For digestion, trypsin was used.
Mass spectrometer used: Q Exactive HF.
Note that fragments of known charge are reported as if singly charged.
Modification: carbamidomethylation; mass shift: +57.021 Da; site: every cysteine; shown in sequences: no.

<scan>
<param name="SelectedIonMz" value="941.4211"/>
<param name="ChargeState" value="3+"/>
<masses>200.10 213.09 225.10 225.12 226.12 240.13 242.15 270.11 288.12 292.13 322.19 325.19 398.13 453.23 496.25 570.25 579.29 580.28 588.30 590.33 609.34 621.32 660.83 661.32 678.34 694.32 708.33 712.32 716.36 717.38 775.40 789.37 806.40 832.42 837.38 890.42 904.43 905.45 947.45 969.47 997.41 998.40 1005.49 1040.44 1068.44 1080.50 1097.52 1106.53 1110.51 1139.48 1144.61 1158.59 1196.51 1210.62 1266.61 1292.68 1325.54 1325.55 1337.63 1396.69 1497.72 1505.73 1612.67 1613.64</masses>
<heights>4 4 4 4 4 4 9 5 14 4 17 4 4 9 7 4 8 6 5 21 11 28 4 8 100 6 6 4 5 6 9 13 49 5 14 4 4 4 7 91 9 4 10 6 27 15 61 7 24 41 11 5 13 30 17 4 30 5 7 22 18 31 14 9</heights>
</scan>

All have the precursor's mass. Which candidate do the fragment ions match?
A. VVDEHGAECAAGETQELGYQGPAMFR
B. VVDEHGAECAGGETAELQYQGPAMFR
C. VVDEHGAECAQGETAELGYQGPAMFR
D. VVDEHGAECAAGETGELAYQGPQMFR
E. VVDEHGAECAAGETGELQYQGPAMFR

Option E, VVDEHGAECAAGETGELQYQGPAMFR.

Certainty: 0.99
Ions assigned: 200.10: internal-AAG, 226.12: internal-GPA, 242.15: internal-LQ, 270.11: internal-GET-H2O, 288.12: internal-GET, 292.13: internal-QY, 322.19: y2+, 453.23: y3+, 570.25: b11++, 580.28: b5+, 621.32: y5+, 661.32: y6-NH3+, 678.34: y6+, 708.33: b7+, 789.37: y7-NH3+, 806.40: y7+, 837.38: b8+, 904.43: y17-H2O++, 969.47: y8+, 997.41: b9+, 1068.44: b10+, 1080.50: y9-NH3+, 1097.52: y9+, 1139.48: b11+, 1196.51: b12+, 1210.62: y10+, 1325.54: b13+, 1396.69: y12+, 1497.72: y13+, 1612.67: b16+